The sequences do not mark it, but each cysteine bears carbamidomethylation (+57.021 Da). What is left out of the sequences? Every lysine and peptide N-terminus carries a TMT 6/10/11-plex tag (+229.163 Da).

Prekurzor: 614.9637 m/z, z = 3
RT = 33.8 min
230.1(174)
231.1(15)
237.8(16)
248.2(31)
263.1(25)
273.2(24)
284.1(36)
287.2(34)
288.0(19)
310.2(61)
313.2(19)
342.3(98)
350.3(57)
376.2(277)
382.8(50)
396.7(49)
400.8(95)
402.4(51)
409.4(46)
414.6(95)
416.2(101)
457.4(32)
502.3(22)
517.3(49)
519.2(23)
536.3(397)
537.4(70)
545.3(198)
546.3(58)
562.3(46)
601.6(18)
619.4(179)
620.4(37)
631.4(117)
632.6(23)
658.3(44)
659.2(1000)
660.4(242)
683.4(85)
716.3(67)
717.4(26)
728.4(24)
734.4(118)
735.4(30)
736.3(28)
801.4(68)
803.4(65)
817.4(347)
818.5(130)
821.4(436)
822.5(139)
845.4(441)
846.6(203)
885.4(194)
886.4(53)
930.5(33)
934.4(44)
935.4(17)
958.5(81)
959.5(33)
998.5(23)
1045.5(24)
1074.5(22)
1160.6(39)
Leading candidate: GEENWLSDM(+15.99)CK (prob. 0.99)
PTMs: oxidation on M9
Monoisotopic mass: 1841.8694 Da
Precursor mass error: -0.1 ppm
Matched intensity: 59%
Bonds covered: 10 of 10
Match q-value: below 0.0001
Interpreted peaks: 287.2 b1, 342.3 y3++, 376.2 y1, 416.2 b2, 517.3 a3, 519.2 y2-NH3, 536.3 y2, 537.4 y2 isotope, 545.3 b3, 546.3 b3 isotope, 631.4 a4, 659.2 b4, 660.4 b4 isotope, 683.4 y3, 734.4 b10++, 845.4 b5, 846.6 b5 isotope, 885.4 y5, 886.4 y5 isotope, 958.5 b6, 959.5 b6 isotope, 998.5 y6, 1045.5 b7, 1160.6 b8

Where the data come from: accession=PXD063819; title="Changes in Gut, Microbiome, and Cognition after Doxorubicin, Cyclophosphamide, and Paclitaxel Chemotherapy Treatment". Sample origin: Mus musculus. The proteins had been digested by trypsin. The data come from Orbitrap Eclipse. Fragment m/z values are accurate only to about 0.5.